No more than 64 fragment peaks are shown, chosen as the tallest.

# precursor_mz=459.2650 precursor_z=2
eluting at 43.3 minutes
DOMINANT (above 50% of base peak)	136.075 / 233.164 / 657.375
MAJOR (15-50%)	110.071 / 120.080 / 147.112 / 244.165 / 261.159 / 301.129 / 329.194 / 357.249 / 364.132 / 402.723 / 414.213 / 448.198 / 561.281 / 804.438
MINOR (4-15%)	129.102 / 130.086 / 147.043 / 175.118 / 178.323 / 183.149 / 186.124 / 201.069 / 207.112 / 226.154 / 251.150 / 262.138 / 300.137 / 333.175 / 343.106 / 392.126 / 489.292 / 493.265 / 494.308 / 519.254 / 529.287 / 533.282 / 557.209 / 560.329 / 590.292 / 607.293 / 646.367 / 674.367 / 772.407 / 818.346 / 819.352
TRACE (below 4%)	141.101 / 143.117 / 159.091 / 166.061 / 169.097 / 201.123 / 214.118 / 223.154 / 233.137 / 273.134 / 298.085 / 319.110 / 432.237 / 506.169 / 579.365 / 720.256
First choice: LFYHLPK
Assignment confidence: 99%
Modifications: none; Explained intensity: 71%; Precursor neutral mass: 916.515 Da; Order taken from the database: none
Fragment annotation: 110.071 imm H, 120.080 imm F, 129.102 y1-H2O, 130.086 y1-NH3, 136.075 imm Y, 147.112 y1, 223.154 internal HL-CO, 226.154 y2-H2O, 233.164 a2, 244.165 y2, 251.150 internal HL, 261.159 b2, 273.134 internal YH-CO, 301.129 internal YH, 329.194 y5++, 357.249 y3, 402.723 y6++, 414.213 internal YHL, 448.198 internal FYH, 494.308 y4, 561.281 b4, 646.367 a5, 657.375 y5, 674.367 b5, 804.438 y6

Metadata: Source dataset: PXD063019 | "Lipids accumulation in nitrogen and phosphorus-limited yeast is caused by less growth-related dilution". The study covers Yarrowia lipolytica and Rhodotorula toruloides. Sample conditions: strain: IFO0880; material: cells; method: label-free data-dependent acquisition, Orbitrap Fusion Lumos. Digestion enzyme: trypsin. Peptide fragmentation: HCD.